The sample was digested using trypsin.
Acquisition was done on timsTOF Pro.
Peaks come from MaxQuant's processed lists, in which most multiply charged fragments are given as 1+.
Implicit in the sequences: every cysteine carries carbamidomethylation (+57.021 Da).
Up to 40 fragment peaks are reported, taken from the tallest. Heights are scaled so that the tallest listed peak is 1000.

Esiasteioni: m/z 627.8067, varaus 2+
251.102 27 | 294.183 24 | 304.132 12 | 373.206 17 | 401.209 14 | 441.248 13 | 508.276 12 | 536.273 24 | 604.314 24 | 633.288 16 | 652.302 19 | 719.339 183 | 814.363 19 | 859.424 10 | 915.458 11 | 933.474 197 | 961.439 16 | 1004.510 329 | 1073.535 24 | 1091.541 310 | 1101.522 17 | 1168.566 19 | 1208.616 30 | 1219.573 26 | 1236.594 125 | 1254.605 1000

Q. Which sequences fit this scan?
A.
  YSAK[hydroxyisobutyryl]DYFFK [very likely, 90%]

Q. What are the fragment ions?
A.
1254.605,prec+
1004.510,y7+
1091.541,y8+
933.474,y6+
719.339,y5+
251.102,b2+
604.314,y4+
1073.535,y8-H2O+
536.273,b4+
294.183,y2+
814.363,b6+
373.206,internal SAK[hydroxyisobutyryl]
633.288,b5-H2O+
961.439,b7+
441.248,y3+
508.276,a4+
304.132,b3-H2O+
915.458,y6-H2O+

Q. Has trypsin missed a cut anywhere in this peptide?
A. Missed cleavages: none.

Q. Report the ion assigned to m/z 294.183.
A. Assignment for m/z 294.183: y2+, i.e. the last 2 residues (FK), charge 1+.

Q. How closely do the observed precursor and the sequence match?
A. Calculation gives m/z 627.8057, hence an error of +1.6 ppm.

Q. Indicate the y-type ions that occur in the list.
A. y2, y3, y4, y5, y6, y7 and y8.